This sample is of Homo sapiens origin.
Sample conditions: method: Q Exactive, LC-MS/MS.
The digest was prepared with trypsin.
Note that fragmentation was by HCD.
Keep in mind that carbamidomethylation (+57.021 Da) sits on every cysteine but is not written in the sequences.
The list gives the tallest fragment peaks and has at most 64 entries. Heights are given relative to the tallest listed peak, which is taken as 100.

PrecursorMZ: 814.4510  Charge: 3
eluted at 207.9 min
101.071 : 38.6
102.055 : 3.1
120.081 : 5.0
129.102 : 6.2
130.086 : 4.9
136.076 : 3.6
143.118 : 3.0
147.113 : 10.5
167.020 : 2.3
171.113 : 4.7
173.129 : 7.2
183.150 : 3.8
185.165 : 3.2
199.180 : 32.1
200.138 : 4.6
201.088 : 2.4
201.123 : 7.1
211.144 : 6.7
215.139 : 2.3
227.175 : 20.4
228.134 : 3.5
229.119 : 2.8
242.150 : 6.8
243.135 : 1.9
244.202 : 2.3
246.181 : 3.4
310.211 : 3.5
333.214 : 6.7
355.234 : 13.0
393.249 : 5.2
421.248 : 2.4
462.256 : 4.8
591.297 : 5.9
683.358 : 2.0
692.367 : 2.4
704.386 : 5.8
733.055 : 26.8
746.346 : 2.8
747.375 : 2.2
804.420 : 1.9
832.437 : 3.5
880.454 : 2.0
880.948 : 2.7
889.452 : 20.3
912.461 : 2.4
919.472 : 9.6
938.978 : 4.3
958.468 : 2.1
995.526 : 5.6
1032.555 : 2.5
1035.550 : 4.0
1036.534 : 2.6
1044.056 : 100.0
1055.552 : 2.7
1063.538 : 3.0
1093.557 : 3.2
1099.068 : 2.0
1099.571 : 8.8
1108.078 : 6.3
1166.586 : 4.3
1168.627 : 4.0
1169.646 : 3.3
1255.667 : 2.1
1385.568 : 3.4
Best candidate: LLQPLVPRYEEALSQLEESVK
Est. probability: 99%
Could also be: none
Calculated monoisotopic mass: 2440.3213 Da
Intensity explained: 78%
Bond coverage: 14 of 20
Species: Homo sapiens
Measured neutral mass: 2440.331 Da
Residues whose order the peaks leave open: P7-A12
Peak assignments: 147.113 [y1 +K]; 246.181 [y2 +V]; 333.214 [y3 +S]; 462.256 [y4 +E]; 591.297 [y5 +E]; 704.386 [y6 +L]; 832.437 [y7 +Q]; 919.472 [y8 +S]; 1032.555 [y9 +L]; 889.452 [y15 2+]; 938.978 [y16 2+ +V]; 995.526 [y17 2+ +L]; 1044.056 [y18 2+ +P]; 1108.078 [y19 2+ +Q]; 227.175 [b2 +LL]; 355.234 [b3 +Q]; 129.102 [y1-H2O]; 130.086 [y1-NH3]; 880.454 [y15-H2O 2+]; 1035.550 [y18-NH3 2+]; 1099.068 [y19-H2O 2+]; 1099.571 [y19-NH3 2+]; 199.180 [a2]; 173.129 [internal LS-CO]; 183.150 [internal PL-CO]; 201.088 [internal EA]; 201.123 [internal LS]; 211.144 [internal PL]; 215.139 [internal LE-CO]; 242.150 [internal LQ]; 243.135 [internal LE]; 310.211 [internal PLV]; 746.346 [internal PRYEEA]; 101.071 [Imm-Q]; 102.055 [Imm-E]; 136.076 [Imm-Y]; 880.948 [y15-H2O 2+ isotope]